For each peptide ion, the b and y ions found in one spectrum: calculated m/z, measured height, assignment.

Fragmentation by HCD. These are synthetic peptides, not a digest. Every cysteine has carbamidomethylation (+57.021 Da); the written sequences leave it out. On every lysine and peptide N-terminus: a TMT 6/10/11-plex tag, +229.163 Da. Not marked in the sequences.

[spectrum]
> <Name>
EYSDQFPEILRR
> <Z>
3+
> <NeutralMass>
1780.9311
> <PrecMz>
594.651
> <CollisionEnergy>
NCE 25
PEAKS
999.462:0.20 <b6>
852.394:0.30 <b5>
804.417:0.30 <b11++>
783.484:0.20 <y6>
724.335:0.60 <b4>
529.809:1.00 <y8++>
392.245:0.30 <y6++>
279.198:0.10 <y4++>
175.119:0.20 <y1>

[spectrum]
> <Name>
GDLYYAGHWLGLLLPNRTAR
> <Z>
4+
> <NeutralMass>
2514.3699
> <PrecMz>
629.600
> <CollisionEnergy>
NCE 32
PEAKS
969.488:0.32 <b7>
919.513:0.10 <y16++>
912.466:0.13 <b6>
844.954:0.06 <b13++>
841.429:0.13 <b5>
837.981:0.23 <y15++>
802.463:0.29 <y14++>
773.952:0.16 <y13++>
731.869:0.06 <b11++>
714.401:0.03 <y6>
705.422:1.00 <y12++>
703.359:0.06 <b10++>
678.366:0.42 <b4>
646.817:0.19 <b9++>
612.383:0.81 <y11++>
558.990:0.13 <y15+++>
555.841:0.48 <y10++>
553.777:0.35 <b8++>
535.311:0.13 <y14+++>
527.330:0.03 <y9++>
516.304:0.32 <y13+++>
515.303:0.16 <b3>
470.788:0.03 <y8++>
414.246:0.03 <y7++>
402.219:0.06 <b2>
357.704:0.03 <y6++>
175.119:0.10 <y1>

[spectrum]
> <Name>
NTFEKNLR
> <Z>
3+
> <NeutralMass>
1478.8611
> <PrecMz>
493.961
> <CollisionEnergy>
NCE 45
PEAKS
888.546:0.02 <y5>
721.372:0.20 <b4>
653.382:0.03 <b7++>
596.840:0.09 <b6++>
592.329:0.19 <b3>
568.835:0.04 <y7++>
539.818:0.11 <b5++>
518.311:0.04 <y6++>
445.261:0.48 <b2>
402.246:0.08 <y3>
380.256:0.05 <y4++>
344.213:0.36 <b1>
288.203:0.11 <y2>
175.119:1.00 <y1>

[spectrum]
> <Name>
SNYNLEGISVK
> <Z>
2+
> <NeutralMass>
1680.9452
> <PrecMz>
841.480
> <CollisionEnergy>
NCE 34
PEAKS
1365.758:0.12 <y10>
1306.684:0.16 <b10>
1251.715:0.14 <y9>
1207.616:0.14 <b9>
1120.584:0.43 <b8>
1088.651:0.24 <y8>
1007.500:0.35 <b7>
974.608:0.23 <y7>
950.478:0.60 <b6>
861.524:0.47 <y6>
821.435:0.40 <b5>
732.482:0.75 <y5>
708.351:0.59 <b4>
675.460:0.09 <y4>
594.308:0.30 <b3>
562.376:0.86 <y3>
475.344:0.29 <y2>
431.245:0.38 <b2>
376.276:1.00 <y1>
317.202:0.26 <b1>

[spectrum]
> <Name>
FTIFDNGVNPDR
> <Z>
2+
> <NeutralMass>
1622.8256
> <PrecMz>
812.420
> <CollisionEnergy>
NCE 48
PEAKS
1146.554:0.01 <y10>
1033.470:0.02 <y9>
1024.530:0.05 <b7>
967.509:0.06 <b6>
886.401:0.02 <y8>
853.466:0.18 <b5>
771.374:0.19 <y7>
738.439:0.06 <b4>
657.331:0.05 <y6>
600.310:0.02 <y5>
591.370:0.24 <b3>
501.242:0.07 <y4>
478.286:0.55 <b2>
387.199:0.22 <y3>
377.239:0.52 <b1>
290.146:0.03 <y2>
175.119:1.00 <y1>

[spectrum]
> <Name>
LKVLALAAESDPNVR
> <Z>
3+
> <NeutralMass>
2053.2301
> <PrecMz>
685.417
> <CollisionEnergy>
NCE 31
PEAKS
958.459:0.07 <y9>
887.422:0.07 <y8>
785.484:0.67 <b11++>
687.342:0.07 <y6>
684.455:0.20 <b9++>
619.934:0.20 <b8++>
584.415:0.33 <b7++>
548.897:0.33 <b6++>
492.355:0.33 <b5++>
485.283:1.00 <y4>
456.836:0.27 <b4++>
400.294:0.13 <b3++>
175.119:0.13 <y1>

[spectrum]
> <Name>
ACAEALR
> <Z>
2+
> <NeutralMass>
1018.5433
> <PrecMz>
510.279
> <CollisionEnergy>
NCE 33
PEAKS
845.439:0.47 <b6>
732.355:0.96 <b5>
719.350:0.23 <y6>
661.318:0.77 <b4>
559.320:0.12 <y5>
532.275:0.19 <b3>
488.283:0.06 <y4>
461.238:0.16 <b2>
359.240:0.50 <y3>
301.207:0.22 <b1>
288.203:0.06 <y2>
175.119:1.00 <y1>

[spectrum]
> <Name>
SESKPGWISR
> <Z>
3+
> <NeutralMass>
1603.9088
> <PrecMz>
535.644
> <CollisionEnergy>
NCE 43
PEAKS
715.906:0.35 <b9++>
715.389:0.92 <y6>
672.390:0.11 <b8++>
644.864:0.09 <y9++>
618.336:0.11 <y5>
615.848:0.48 <b7++>
580.343:0.26 <y8++>
561.314:0.07 <y4>
536.827:0.05 <y7++>
533.277:0.15 <b3>
522.808:1.00 <b6++>
494.297:0.02 <b5++>
445.771:0.80 <b4++>
375.235:0.11 <y3>
358.198:0.07 <y6++>
317.202:0.21 <b1>
262.151:0.18 <y2>
175.119:0.95 <y1>

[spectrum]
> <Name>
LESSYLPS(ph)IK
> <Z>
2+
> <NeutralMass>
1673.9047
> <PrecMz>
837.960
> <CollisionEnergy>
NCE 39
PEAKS
922.508:0.71 <b6>
809.424:1.00 <b5>
646.361:0.88 <b4>
559.329:0.35 <b3>
489.360:0.35 <y2>
472.297:0.59 <b2>
376.276:1.00 <y1>
343.254:0.53 <b1>

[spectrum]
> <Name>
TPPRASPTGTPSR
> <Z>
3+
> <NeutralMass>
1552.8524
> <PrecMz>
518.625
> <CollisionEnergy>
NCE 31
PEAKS
873.442:0.02 <y9>
802.405:0.01 <y8>
715.373:0.03 <y7>
690.378:0.05 <b12++>
612.328:0.05 <y12++>
598.335:0.08 <b10++>
519.301:1.00 <b8++>
517.273:0.01 <y5>
359.204:0.01 <y3>
358.190:0.03 <y7++>
341.216:0.03 <b4++>
331.218:0.02 <b1>
175.119:0.04 <y1>

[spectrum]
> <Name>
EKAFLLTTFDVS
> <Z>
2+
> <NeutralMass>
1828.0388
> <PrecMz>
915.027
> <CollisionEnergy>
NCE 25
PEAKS
1362.840:0.01 <b8>
1261.792:0.02 <b7>
1160.744:0.04 <b6>
1047.660:0.02 <b5>
862.505:0.83 <b11++>
812.971:1.00 <b10++>
787.508:0.01 <b3>
755.458:0.10 <b9++>
681.924:0.14 <b8++>
669.309:0.01 <y6>
631.400:0.10 <b7++>
580.876:0.08 <b6++>
568.261:0.01 <y5>
205.118:0.01 <y2>

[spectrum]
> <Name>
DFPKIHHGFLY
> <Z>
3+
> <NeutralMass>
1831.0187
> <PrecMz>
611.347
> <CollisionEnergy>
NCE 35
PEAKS
1059.660:0.01 <b5>
773.373:0.01 <y6>
769.438:0.04 <b9++>
744.422:0.02 <y10++>
695.903:0.04 <b8++>
667.393:0.06 <b7++>
636.314:0.06 <y5>
598.863:1.00 <b6++>
530.334:0.35 <b5++>
492.266:0.04 <b2>
473.792:0.21 <b4++>
345.197:0.11 <b1>
295.165:0.05 <y2>
182.081:0.03 <y1>